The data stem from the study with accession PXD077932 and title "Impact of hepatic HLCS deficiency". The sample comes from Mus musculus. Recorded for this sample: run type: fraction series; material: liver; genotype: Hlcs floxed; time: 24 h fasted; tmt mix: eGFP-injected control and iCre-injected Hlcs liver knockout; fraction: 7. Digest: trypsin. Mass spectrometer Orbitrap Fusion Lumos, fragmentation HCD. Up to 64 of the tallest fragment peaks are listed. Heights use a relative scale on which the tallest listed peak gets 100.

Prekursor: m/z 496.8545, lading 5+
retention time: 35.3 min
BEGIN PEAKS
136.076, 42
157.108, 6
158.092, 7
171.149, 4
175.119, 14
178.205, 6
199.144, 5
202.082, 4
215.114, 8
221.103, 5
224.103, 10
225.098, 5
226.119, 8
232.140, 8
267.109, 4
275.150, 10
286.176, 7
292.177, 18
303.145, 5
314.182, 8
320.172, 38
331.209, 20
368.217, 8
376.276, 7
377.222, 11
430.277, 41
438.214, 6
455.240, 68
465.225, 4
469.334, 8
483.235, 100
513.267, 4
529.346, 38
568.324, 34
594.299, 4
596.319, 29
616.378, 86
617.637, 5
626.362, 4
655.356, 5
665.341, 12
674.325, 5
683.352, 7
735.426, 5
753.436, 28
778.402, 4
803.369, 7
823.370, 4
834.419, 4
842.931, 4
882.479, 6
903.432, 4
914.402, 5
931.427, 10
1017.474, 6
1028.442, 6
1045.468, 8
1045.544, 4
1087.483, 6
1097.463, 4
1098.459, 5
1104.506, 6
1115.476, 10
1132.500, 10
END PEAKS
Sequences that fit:
  RYYLSNQERPQYEHSVVVGR (almost certain)
Calculated monoisotopic mass: 2479.2357 Da | Precursor mass error: +0.2 ppm | Matched intensity: 81% | Protein: SEC14-like protein 4 (Sec14l4, Q8R0F9) | Protein positions: 267-286 | Organism: Mus musculus
Ion assignments: 483.235: b3, 616.378: y6, 455.240: a3, 136.076: immonium Y, 430.277: y4, 320.172: b2, 529.346: y5, 568.324: a4, 596.319: b4, 753.436: y7, 331.209: y3, 292.177: a2, 175.119: y1, 665.341: b5-H2O, 377.222: y7(2+), 215.114: y2-NH3, 232.140: y2, 314.182: y3-NH3, 368.217: y7-H2O(2+), 226.119: internal PQ, 683.352: b5, 286.176: internal SVV, 158.092: y1-NH3, 882.479: y8, 157.108: y1-H2O, 1017.474: b16-NH3(2+), 655.356: a5, 735.426: y7-H2O, 303.145: b2-NH3, 225.098: internal HS, 199.144: internal VV, 1045.544: y9, 171.149: internal VV-CO, 465.225: b3-H2O, 267.109: internal EH, 778.402: y13(2+), 202.082: internal SN